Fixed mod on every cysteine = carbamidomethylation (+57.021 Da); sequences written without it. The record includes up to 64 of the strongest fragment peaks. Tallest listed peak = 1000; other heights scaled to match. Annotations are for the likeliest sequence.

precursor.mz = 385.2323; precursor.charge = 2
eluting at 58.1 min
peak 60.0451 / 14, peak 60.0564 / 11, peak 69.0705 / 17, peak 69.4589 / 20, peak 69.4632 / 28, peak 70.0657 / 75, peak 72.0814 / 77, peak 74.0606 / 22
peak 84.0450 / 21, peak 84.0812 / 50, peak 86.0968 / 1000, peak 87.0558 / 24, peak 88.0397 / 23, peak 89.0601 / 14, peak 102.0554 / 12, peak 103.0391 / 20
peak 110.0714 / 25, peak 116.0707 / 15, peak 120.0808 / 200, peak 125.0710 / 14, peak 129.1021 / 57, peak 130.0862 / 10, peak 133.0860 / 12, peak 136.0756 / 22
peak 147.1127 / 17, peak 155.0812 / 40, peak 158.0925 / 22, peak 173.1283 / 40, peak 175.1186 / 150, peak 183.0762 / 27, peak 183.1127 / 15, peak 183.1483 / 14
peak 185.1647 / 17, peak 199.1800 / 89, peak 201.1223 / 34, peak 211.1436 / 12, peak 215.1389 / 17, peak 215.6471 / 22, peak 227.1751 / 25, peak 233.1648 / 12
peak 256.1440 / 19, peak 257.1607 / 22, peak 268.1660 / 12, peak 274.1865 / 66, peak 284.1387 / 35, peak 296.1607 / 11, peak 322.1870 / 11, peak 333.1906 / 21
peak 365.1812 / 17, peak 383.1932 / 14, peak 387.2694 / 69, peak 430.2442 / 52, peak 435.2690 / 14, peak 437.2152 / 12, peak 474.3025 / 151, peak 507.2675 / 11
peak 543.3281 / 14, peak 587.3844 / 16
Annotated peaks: [(175.1186, "y(1) +R"), (274.1865, "y(2) +V"), (387.2694, "y(3) +L"), (474.3025, "y(4) +S"), (587.3844, "y(5) +L"), (183.0762, "b(2) +(pyro)-QA"), (296.1607, "b(3) +L"), (383.1932, "b(4) +S"), (158.0925, "y(1)-NH3"), (257.1607, "y(2)-NH3"), (365.1812, "b(4)-H2O"), (84.0450, "a(1)"), (155.0812, "a(2)"), (268.1660, "a(3)"), (173.1283, "LS-CO internal"), (183.1127, "LS-H2O internal"), (201.1223, "LS internal"), (60.0451, "imm S"), (72.0814, "imm V"), (86.0968, "imm L/I")]
Top candidate: (pyro)-QALSLVR
ID confidence: 99%
Modified residues: cyclisation to pyroglutamate on the N-terminus | Elemental formula: C34H60N10O10 | Matched intensity: 63% | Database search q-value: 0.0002 | Measured neutral mass: 768.450 Da | Stretches of unproven order: Q1-A2

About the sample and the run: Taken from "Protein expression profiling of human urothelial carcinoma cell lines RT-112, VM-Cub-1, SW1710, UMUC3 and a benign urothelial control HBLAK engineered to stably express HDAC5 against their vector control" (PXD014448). Species of origin: Homo sapiens. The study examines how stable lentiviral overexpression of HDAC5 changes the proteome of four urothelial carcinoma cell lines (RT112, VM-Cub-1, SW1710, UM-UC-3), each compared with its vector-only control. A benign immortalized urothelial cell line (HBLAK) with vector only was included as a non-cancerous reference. Recorded for this sample: strain: HBLAK; material: cultured cells; genotype: empty vector control; health: benign urothelial; medium: CnT-Prime epithelial culture medium. Proteins were subjected to digestion with trypsin. Instrument and fragmentation method: Q Exactive, HCD.